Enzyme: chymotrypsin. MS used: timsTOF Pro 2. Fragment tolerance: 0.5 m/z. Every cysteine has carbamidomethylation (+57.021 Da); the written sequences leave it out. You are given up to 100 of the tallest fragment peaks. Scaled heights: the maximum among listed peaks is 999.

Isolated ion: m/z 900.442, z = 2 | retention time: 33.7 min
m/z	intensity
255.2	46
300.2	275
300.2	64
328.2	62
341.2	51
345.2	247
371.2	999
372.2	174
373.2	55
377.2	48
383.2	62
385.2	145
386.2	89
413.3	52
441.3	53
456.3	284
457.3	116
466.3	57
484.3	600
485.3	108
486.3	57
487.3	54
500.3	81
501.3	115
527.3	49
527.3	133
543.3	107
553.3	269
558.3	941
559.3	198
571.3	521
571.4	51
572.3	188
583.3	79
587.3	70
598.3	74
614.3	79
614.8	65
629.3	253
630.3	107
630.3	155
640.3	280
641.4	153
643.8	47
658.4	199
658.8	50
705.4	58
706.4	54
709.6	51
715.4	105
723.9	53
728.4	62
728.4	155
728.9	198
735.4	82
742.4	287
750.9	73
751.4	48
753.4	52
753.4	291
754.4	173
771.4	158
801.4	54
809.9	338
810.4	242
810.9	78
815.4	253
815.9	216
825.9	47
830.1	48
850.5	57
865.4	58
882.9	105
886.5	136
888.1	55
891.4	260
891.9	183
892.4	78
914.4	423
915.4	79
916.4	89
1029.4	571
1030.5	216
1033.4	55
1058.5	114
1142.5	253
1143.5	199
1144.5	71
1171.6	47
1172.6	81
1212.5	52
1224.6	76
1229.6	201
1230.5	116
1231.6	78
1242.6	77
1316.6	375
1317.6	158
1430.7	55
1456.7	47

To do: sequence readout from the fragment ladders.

The neutral mass calculated from the precursor m/z 900.442 and charge 2+ is 1798.869 Da.

Beginning at water plus a proton (19.018), read the y ions from the C-terminus:
y2 345.2: +326.2 = perhaps Y + Y
y3 501.3: +156.1 = R
y4 558.3: +57.0 = G
y5 629.3: +71.0 = A
y6 742.4: +113.1 = L/I
y8 914.4: +172.0 = a gap, perhaps A + T, or D + G
y9 1029.4: +115.0 = D
y10 1142.5: +113.1 = L/I
y11 1229.6: +87.1 = S
y12 1316.6: +87.0 = S
End of the y ladder to MH+: 483.3 = a gap, left open

Take a proton (1.007) as the start and read the b series from the N-terminus:
b(n) 300.2: +299.2 = a gap, perhaps L/I + W
b(n) 371.2: +71.0 = A
b(n) 484.3: +113.1 = L/I
b(n) 571.3: +87.0 = S
b(n) 658.4: +87.1 = S
b(n) 771.4: +113.0 = L/I
b(n) 886.5: +115.1 = D
b(n) 1058.5: +172.0 = a gap, perhaps A + T, or D + G
b(n) 1171.6: +113.1 = L/I
b(n) 1242.6: +71.0 = A

These singly charged ions give only part of the sequence: {299.2}ALSSLD{172.0}LAGR{326.2}. L = Leu or Ile.

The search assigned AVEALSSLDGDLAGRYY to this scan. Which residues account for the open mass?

AVE weighs 299.148, for the gap of 299.2.
GD weighs 172.048, for the gap of 172.0.
YY weighs 326.127, for the gap of 326.2.
Its calculated mass is 1798.874 Da, and the precursor gives 1798.869.

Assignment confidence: 0.99
Peaks accounted for: [(345.2, "y2"), (501.3, "y3"), (558.3, "y4"), (629.3, "y5"), (742.4, "y6"), (914.4, "y8"), (1029.4, "y9"), (1142.5, "y10"), (1229.6, "y11"), (1316.6, "y12"), (658.8, "y12(2+)"), (715.4, "y13(2+)"), (750.9, "y14(2+)"), (815.4, "y15(2+)"), (300.2, "b3"), (371.2, "b4"), (484.3, "b5"), (571.3, "b6"), (658.4, "b7"), (771.4, "b8"), (886.5, "b9"), (1058.5, "b11"), (1171.6, "b12"), (1242.6, "b13"), (728.4, "b15(2+)"), (809.9, "b16(2+)"), (328.2, "y2-17"), (1212.5, "y11-17"), (466.3, "b5-18"), (553.3, "b6-18"), (640.3, "b7-18"), (753.4, "b8-18"), (1224.6, "b13-18"), (456.3, "a5"), (543.3, "a6"), (891.4, "prec-18(2+)"), (372.2, "b4 isotope"), (485.3, "b5 isotope"), (559.3, "y4 isotope"), (641.4, "b7-18 isotope"), (754.4, "b8-18 isotope"), (915.4, "y8 isotope"), (1030.5, "y9 isotope"), (1143.5, "y10 isotope"), (1230.5, "y11 isotope"), (1317.6, "y12 isotope")]